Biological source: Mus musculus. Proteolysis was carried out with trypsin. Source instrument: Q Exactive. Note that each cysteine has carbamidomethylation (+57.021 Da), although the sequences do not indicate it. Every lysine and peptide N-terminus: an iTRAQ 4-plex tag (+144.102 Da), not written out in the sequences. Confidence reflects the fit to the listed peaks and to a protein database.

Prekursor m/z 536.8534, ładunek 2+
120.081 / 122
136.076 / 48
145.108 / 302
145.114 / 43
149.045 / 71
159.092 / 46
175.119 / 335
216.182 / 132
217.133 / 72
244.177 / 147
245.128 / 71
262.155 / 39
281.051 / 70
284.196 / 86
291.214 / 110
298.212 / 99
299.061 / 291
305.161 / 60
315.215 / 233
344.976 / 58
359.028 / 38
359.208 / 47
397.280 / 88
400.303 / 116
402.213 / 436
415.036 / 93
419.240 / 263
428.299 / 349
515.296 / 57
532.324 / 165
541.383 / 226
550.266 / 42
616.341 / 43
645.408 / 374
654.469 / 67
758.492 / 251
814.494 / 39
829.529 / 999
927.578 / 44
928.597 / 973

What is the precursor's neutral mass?
A neutral mass of 1071.692 Da follows from (m/z − 1.00728) × 2.

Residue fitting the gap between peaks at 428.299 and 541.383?
For a gap of 113.084, the match is leucine or isoleucine (L/I), with residue mass 113.084.

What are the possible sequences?
VAIIIPFR (95%)

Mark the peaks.
imm F 120.081; cleaved tag 145.108; y1 175.119; a1 216.182; int. PF-CO 217.133; b1 244.177; int. PF 245.128; int. AII 298.212; y2-NH3 305.161; b2 315.215; a3 400.303; y3-NH3 402.213; y3 419.240; b3 428.299; y4-NH3 515.296; y4 532.324; b4 541.383; y5 645.408; b5 654.469; y6 758.492; y7 829.529

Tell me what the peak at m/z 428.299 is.
m/z 428.299 is due to b3, that is, the first 3 residues (VAI), charge 1+.

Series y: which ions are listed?
y1, y3, y4, y5, y6 and y7.

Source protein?
Beta-1,4-galactosyltransferase 1 (B4galt1, P15535), residues 179 to 186 (shared; other genes: 1).